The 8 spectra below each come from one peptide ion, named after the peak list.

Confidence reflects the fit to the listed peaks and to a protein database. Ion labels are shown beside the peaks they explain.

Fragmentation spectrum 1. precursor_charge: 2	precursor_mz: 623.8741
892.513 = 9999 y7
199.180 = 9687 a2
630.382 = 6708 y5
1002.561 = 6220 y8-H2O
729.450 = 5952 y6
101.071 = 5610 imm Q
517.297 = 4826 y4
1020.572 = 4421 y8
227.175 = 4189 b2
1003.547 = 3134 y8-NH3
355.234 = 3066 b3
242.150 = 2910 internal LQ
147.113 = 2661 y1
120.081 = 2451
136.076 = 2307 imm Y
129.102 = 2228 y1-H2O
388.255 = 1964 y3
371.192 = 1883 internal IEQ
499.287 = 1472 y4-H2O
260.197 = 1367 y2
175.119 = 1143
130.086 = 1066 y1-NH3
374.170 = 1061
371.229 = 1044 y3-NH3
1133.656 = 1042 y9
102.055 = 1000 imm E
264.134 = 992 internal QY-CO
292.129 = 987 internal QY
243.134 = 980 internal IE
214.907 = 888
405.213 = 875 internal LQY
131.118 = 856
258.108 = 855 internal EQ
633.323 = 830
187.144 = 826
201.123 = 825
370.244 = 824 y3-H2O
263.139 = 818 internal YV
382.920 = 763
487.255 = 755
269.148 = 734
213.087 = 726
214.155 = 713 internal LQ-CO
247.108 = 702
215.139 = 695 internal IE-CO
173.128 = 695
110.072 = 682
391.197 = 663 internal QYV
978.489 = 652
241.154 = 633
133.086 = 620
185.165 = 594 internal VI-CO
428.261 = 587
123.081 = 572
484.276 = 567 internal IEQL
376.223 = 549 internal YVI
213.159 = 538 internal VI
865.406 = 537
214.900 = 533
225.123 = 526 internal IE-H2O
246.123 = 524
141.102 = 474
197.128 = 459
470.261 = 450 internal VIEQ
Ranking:
#1 ILQYVIEQLK: very high

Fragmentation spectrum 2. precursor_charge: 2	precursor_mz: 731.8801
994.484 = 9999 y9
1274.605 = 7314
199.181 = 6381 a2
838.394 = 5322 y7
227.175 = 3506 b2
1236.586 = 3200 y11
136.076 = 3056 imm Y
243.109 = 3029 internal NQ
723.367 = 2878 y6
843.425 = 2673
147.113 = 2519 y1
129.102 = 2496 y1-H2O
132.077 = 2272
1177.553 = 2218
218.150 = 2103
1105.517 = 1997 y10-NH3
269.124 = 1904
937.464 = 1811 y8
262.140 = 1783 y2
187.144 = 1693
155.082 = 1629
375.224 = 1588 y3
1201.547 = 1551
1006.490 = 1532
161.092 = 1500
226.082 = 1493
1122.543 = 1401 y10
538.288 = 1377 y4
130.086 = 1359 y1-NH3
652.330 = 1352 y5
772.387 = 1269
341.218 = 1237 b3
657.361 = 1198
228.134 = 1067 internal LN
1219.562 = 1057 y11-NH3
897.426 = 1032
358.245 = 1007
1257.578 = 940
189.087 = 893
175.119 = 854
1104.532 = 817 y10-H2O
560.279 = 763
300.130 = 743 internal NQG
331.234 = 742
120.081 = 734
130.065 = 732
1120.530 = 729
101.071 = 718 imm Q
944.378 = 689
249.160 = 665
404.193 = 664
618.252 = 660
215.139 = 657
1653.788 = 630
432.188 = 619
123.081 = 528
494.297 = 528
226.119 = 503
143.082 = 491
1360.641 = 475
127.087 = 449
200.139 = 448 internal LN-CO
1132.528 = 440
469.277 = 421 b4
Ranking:
#1 LLNQGVDANYLDK: very high

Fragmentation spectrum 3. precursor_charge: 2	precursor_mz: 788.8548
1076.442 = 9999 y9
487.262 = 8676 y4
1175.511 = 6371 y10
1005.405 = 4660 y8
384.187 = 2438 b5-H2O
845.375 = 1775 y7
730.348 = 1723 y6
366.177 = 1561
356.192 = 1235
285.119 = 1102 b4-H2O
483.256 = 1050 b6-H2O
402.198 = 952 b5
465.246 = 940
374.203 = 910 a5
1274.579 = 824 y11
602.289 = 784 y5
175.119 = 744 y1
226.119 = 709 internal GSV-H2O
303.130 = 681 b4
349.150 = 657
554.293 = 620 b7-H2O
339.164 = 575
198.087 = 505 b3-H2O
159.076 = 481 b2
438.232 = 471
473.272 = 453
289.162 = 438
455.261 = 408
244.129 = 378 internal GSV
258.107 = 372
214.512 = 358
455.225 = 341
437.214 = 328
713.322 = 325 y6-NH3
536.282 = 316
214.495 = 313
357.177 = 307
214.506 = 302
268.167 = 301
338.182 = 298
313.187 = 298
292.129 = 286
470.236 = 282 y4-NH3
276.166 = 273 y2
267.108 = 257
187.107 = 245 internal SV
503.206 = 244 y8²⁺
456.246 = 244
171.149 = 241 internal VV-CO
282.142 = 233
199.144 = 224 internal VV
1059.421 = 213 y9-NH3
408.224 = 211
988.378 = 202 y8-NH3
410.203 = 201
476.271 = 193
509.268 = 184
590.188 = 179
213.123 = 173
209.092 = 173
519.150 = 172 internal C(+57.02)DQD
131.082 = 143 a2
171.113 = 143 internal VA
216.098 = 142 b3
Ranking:
#1 GTGSVVAC(+57.02)DQDPNTR: very high

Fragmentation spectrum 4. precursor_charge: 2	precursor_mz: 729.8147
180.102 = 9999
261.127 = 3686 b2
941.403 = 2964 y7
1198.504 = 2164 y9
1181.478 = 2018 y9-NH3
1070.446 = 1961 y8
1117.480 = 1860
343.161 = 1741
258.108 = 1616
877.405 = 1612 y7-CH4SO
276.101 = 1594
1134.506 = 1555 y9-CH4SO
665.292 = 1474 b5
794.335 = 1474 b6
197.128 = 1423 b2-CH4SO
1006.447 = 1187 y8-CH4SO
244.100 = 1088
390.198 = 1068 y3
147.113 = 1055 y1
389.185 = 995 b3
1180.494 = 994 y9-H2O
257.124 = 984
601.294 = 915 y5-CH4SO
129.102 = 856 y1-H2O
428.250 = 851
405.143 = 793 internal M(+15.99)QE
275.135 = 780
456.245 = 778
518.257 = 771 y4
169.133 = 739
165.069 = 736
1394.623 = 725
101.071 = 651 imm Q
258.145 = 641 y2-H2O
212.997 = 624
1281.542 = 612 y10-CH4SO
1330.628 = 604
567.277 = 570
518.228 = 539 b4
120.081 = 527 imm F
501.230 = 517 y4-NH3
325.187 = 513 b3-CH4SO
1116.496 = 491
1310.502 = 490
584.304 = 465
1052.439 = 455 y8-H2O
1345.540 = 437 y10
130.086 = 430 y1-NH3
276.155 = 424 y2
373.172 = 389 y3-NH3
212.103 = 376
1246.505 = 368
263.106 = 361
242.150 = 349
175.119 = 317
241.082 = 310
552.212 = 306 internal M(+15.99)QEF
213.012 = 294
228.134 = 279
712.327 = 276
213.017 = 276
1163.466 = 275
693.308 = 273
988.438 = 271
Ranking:
#1 IM(+15.99)QEFEM(+15.99)QNEK: very high

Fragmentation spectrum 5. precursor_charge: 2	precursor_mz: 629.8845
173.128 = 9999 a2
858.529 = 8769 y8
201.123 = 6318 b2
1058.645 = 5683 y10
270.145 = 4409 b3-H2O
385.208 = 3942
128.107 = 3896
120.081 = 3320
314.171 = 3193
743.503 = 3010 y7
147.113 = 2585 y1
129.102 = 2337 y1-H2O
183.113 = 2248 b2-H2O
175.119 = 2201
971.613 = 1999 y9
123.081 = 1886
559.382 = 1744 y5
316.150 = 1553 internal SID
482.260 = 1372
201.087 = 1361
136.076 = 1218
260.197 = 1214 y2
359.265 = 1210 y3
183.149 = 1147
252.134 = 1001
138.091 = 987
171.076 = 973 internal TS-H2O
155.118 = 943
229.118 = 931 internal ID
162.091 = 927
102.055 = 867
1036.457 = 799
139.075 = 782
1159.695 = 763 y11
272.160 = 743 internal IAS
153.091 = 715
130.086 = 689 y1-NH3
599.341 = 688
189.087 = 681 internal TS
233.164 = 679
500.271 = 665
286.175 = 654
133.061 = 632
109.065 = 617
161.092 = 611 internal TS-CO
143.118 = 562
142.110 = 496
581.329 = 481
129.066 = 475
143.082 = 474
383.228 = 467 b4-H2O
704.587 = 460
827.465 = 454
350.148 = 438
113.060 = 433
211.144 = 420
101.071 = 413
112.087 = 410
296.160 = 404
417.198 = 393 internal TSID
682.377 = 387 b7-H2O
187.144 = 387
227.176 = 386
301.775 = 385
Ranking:
#1 VTSIDIASIVLK: very high

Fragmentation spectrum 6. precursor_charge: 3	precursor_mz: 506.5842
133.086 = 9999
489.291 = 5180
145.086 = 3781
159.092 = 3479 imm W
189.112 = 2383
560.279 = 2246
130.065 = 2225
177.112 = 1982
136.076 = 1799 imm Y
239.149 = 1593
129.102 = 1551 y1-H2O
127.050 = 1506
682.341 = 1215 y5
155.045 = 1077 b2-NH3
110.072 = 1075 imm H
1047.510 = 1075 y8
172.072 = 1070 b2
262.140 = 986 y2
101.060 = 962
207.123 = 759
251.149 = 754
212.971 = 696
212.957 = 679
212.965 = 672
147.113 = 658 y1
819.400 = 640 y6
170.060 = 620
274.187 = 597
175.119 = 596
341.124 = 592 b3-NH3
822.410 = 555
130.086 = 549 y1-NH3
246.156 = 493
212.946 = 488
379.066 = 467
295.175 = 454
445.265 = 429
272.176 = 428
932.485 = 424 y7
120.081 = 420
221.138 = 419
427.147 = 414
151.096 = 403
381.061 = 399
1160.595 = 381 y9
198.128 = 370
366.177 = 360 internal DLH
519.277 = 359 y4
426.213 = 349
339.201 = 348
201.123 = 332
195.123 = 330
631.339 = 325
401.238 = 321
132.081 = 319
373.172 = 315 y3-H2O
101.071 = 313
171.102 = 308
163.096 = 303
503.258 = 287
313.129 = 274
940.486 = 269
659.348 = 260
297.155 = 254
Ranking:
#1 GNWLDLHYKEDK: very high

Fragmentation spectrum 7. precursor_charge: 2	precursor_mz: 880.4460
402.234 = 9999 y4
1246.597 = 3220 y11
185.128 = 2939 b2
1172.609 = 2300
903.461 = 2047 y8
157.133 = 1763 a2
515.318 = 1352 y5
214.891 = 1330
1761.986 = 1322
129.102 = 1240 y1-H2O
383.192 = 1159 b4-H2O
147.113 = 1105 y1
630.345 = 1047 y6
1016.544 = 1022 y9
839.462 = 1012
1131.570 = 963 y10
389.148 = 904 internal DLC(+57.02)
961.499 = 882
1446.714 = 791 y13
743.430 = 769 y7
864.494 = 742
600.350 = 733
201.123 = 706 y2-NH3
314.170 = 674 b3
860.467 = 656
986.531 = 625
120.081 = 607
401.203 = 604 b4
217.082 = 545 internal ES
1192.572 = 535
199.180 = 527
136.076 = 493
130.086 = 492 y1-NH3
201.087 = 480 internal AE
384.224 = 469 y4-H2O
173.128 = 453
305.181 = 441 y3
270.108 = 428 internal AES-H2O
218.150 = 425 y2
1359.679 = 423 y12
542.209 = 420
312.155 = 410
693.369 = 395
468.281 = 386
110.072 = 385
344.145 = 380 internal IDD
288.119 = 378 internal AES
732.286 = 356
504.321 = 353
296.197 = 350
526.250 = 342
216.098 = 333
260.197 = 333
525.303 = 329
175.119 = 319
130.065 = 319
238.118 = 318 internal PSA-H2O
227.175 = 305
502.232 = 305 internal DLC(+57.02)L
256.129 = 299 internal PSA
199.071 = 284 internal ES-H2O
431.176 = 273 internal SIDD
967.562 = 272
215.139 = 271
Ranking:
#1 LAESIDDLC(+57.02)LDIPSAK: very high

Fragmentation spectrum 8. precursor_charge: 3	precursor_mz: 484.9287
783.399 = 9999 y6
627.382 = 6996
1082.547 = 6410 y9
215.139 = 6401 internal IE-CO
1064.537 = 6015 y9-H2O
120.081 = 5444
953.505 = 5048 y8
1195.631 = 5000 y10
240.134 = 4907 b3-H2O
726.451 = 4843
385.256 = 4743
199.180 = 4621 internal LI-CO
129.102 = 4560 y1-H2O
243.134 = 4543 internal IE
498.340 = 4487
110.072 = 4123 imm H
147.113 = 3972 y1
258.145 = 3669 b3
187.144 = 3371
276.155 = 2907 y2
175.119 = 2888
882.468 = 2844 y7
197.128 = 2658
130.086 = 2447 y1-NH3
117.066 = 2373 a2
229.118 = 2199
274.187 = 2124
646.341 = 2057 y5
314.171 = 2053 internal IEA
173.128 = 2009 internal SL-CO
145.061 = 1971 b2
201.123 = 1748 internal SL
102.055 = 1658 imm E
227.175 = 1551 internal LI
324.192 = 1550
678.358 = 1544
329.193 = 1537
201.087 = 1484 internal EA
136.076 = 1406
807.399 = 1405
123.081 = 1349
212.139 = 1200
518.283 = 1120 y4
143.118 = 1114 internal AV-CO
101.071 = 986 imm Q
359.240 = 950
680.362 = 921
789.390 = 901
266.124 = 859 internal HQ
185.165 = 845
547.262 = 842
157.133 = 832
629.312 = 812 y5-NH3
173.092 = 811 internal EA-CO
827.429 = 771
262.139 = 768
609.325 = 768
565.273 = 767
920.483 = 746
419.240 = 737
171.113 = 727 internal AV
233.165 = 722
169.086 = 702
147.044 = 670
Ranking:
#1 GSLIEAVHQLEEK: very high

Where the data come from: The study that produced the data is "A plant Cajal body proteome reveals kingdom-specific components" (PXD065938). The sample analysed here came from Nicotiana benthamiana. Proteolytic enzyme: trypsin. Charge deconvolution was applied to those fragments whose charge was readable.